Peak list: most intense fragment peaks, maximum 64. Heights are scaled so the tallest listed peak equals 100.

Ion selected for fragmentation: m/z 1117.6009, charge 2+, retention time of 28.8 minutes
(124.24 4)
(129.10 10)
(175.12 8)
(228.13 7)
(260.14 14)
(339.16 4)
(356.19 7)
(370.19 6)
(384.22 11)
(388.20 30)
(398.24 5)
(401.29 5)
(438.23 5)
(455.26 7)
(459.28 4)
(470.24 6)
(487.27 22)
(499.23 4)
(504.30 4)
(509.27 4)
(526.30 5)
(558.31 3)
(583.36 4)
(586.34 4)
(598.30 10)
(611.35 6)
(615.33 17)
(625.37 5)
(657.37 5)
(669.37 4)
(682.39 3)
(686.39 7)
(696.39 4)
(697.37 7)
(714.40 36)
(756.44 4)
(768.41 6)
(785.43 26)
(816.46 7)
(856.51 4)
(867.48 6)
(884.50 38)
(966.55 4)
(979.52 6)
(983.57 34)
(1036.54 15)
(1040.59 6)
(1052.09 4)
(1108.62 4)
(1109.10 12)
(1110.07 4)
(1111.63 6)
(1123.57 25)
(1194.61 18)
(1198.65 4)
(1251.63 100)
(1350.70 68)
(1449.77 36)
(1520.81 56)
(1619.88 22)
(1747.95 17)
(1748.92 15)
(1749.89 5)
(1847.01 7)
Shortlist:
#1 MKQVQVAVVGASGYTGQELLR, firm
Modified residues: none
Formula: C97H164N28O30S
Backbone bonds with an ion: 16 of 20
From protein: N-acetyl-gamma-glutamyl-phosphate reductase (argC, B2UKZ6)
Residues: 1-21
Taxon: Akkermansia muciniphila
Order not shown by the fragments: T15-E18
Peak annotations: {"y12": 1251.63, "y13": 1350.70, "y15": 1520.81, "b8": 884.50, "b6": 714.40, "y14": 1449.77, "b9": 983.57, "b3": 388.20, "b7": 785.43, "y10": 1123.57, "b4": 487.27, "y16": 1619.88, "y11": 1194.61, "b5": 615.33, "y17": 1747.95, "y9": 1036.54, "b2": 260.14, "parent-NH3²⁺": 1109.10, "b5-NH3": 598.30, "y1": 175.12, "y18": 1847.01, "b6-NH3": 697.37, "y7": 816.46, "int QV": 228.13, "int QVQV": 455.26, "b11": 1111.63, "b7-NH3": 768.41, "b10": 1040.59, "b3-H2O": 370.19, "b4-NH3": 470.24, "y8": 979.52, "b8-NH3": 867.48, "y3": 401.29, "int VQVA": 398.24, "a8": 856.51, "b9-NH3": 966.55, "b6-H2O": 696.39, "b12": 1198.65, "y20²⁺": 1052.09}

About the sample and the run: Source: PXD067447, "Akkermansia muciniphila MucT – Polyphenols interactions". Organism(s): Akkermansia muciniphila ATCC BAA-835. Recorded for this sample: strain: MucT (ATCC BAA-835); material: cells; medium: basal medium; treatment: vehicle control; time: 21 h. Enzyme used for proteolysis: trypsin. These are HCD spectra acquired on Orbitrap Exploris 480.